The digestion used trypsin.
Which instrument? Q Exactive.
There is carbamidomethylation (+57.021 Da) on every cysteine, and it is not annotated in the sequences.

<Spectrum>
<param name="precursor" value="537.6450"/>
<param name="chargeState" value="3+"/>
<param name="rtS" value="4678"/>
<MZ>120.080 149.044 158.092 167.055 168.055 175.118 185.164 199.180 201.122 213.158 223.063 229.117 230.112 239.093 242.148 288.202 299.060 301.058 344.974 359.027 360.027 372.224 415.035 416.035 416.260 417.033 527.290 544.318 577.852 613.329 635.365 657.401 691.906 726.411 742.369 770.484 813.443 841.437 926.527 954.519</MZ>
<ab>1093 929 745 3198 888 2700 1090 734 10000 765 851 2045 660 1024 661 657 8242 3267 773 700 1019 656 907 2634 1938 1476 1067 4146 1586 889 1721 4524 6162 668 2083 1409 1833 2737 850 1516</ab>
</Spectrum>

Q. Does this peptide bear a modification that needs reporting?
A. The answer is no.

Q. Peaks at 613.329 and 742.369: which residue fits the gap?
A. The step is 129.040; glutamate (E) has residue mass 129.043 and matches it.

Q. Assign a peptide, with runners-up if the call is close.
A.
#1 DLLDREVILQQLR (0.99)

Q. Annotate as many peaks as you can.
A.
158.092,y1-NH3
175.118,y1
185.164,internal-VI-CO
201.122,a2
213.158,internal-VI
229.117,b2
242.148,internal-LQ
288.202,y2
416.260,y3
527.290,y4-NH3
544.318,y4
577.852,y9++
613.329,b5
635.365,y10++
657.401,y5
691.906,y11++
742.369,b6
770.484,y6
813.443,a7
841.437,b7
926.527,a8
954.519,b8

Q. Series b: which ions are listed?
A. b2, b5, b6, b7 and b8.

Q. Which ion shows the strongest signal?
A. m/z 201.122 is identified as a2, representing the first 2 residues (DL), charge 1+, minus CO.

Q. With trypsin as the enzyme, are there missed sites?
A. The count is 1, after R5.

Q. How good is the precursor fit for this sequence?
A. With a calculated m/z of 537.6457, the error comes to -1.2 ppm.